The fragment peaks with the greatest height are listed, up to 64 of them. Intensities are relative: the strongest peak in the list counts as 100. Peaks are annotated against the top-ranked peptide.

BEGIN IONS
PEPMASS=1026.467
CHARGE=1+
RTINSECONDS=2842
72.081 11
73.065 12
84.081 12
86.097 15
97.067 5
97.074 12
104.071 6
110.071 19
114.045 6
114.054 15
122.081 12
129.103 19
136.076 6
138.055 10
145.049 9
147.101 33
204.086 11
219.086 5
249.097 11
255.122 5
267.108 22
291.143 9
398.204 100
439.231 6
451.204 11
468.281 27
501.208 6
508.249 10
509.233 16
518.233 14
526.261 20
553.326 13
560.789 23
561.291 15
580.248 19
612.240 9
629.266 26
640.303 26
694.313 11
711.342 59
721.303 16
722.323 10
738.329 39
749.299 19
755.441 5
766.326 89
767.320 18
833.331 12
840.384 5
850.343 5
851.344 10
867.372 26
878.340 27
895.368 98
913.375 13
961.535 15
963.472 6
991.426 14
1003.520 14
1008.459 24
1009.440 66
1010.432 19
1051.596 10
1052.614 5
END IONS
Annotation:
86.097 Imm-L/I
110.071 Imm-H
249.097 HE-H2O internal
267.108 HE internal
398.204 y3
451.204 ANQH internal
501.208 b4
508.249 y4-H2O
509.233 y4-NH3
526.261 y4
612.240 b5-NH3
629.266 b5
640.303 y5
694.313 y6-NH3
711.342 y6
738.329 a6
749.299 b6-NH3
766.326 b6
840.384 y7
867.372 a7
878.340 b7-NH3
895.368 b7
1008.459 p-H2O
1009.440 p-NH3
Best hit: WEANQHEL
Probability: 0.99
Other contenders: none
Modified residues: none
Molecular formula: C45H63N13O15
Monoisotopic mass: 1025.4567 Da
Explained intensity: 61%

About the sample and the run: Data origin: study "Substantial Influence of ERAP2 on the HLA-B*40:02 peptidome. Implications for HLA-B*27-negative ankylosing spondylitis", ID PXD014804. Species sampled: Homo sapiens. The sample: strain: HMy2.C1R transfected with HLA-B*40:02; material: B lymphoblastoid cells; extract: HLA class I-bound peptides (W6/32 immunoaffinity, acid elution). Was there a digestion step? No, the peptides were measured without protease treatment. The peptide ions were fragmented by HCD; the mass spectrometer was Q Exactive.